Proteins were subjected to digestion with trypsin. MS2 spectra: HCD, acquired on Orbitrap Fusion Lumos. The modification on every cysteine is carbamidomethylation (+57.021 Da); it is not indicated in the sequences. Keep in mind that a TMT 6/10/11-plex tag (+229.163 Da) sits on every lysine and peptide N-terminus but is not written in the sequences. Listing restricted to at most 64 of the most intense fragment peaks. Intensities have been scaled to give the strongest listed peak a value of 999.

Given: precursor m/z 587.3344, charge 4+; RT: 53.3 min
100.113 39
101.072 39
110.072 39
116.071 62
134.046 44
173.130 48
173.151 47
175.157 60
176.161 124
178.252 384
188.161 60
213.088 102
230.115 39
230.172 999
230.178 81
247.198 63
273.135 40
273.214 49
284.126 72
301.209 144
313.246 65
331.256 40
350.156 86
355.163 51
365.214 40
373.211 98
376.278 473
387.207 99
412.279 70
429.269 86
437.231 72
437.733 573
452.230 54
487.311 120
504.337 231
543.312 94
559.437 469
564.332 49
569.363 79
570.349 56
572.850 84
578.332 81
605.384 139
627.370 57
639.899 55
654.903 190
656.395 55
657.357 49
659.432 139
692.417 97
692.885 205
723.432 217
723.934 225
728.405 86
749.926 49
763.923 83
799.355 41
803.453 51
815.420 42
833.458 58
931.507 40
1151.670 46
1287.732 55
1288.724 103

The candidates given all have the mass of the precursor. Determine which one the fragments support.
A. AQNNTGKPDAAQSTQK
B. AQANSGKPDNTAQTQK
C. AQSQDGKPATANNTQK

Candidate A, AQNNTGKPDAAQSTQK.

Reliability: high
Matched peaks: [(101.072, "imm Q"), (230.172, "tag ion"), (273.214, "a1"), (284.126, "internal PDA"), (301.209, "b1"), (355.163, "internal PDAA"), (376.278, "y1"), (429.269, "b2"), (487.311, "y2-NH3"), (504.337, "y2"), (543.312, "b3"), (570.349, "internal KPD"), (578.332, "b7-NH3++"), (605.384, "y3"), (627.370, "internal GKPD"), (657.357, "b4"), (692.417, "y4"), (692.885, "b9++"), (728.405, "b10++"), (763.923, "b11++"), (803.453, "y5-NH3"), (815.420, "b6")]